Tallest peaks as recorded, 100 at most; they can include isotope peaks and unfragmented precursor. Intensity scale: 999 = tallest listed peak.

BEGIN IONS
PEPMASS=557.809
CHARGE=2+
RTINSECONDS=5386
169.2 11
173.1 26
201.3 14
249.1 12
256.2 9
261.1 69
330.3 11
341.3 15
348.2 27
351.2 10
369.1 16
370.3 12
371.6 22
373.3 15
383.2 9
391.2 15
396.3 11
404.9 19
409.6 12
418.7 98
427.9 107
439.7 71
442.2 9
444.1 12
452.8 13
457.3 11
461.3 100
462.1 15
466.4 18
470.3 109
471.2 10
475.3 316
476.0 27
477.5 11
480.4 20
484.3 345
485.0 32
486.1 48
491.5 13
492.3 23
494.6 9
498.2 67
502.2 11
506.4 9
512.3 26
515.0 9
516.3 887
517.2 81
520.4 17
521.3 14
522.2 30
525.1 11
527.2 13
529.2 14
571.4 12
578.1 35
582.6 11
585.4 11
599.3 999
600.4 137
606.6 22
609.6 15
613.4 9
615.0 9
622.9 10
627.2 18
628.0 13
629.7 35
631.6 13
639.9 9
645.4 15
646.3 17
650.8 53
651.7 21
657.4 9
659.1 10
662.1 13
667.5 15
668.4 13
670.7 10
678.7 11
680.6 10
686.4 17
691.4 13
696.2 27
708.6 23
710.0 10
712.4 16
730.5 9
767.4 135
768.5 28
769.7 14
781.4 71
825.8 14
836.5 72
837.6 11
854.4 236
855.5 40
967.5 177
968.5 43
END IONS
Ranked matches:
* DTRLLPASLE [0.99]
Molecular formula: C48H83N13O17; Calculated mass: 1113.6030 Da; From protein: mRNA 3'-end-processing protein rna14 (rna14, O14233); Location: 648-657; Species: Schizosaccharomyces pombe; Measured neutral mass: 1113.603 Da
Annotated peaks: 261.1 is y2, 348.2 is y3, 418.7 is b8-H2O++, 427.9 is b8++, 475.3 is b9-H2O++, 484.3 is b9++, 498.2 is y5-H2O, 516.3 is y5, 517.2 is y5 isotope, 599.3 is b5, 600.4 is b5 isotope, 696.2 is b6, 767.4 is b7, 768.5 is b7 isotope, 836.5 is b8-H2O, 837.6 is b8-H2O isotope, 854.4 is b8, 855.5 is b8 isotope, 967.5 is b9, 968.5 is b9 isotope

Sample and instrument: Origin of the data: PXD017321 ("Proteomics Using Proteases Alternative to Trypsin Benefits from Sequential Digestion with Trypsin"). The analysed material came from Schizosaccharomyces pombe OY26. Experimental condition: strain: oy26; material: whole cell lysate; extract: in-gel digest with GluC. Digestion of the proteins employed Glu-C. Fragmentation: CID; instrument: LTQ Orbitrap Elite. Fragment tolerance: 0.5 m/z.